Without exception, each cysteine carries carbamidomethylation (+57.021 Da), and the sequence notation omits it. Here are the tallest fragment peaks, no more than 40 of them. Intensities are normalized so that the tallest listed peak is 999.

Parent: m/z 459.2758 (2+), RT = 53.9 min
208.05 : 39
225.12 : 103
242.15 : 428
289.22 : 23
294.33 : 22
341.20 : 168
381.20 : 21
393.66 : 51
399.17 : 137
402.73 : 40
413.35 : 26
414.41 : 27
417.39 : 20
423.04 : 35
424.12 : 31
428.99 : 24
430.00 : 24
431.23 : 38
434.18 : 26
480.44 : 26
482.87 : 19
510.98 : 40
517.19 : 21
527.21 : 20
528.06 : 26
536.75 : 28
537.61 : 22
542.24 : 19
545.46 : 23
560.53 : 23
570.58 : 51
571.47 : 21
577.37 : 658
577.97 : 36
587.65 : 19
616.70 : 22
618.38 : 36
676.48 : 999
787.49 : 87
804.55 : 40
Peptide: LQVPSVFK
Confidence: secure, 99%
PTMs: none | Matched intensity: 72% | Backbone bonds with an ion: 5 of 7 | Stretches of unproven order: S5-V6, F7-K8
Fragment matches: 225.12 [b2-NH3] | 242.15 [b2] | 294.33 [y2] | 341.20 [b3] | 480.44 [y4] | 577.37 [y5] | 676.48 [y6] | 787.49 [y7-NH3] | 804.55 [y7]

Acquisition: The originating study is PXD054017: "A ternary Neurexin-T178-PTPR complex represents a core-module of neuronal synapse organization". Species listed for the study: Mus musculus and Rattus norvegicus. The sample: material: brain membrane fraction; treatment: affinity purification with anti-TAFA2; method: Orbitrap Elite, CID top10. Digested with trypsin. Method used for fragmentation: CID. Low-resolution MS/MS; allow 0.5 m/z on fragment masses.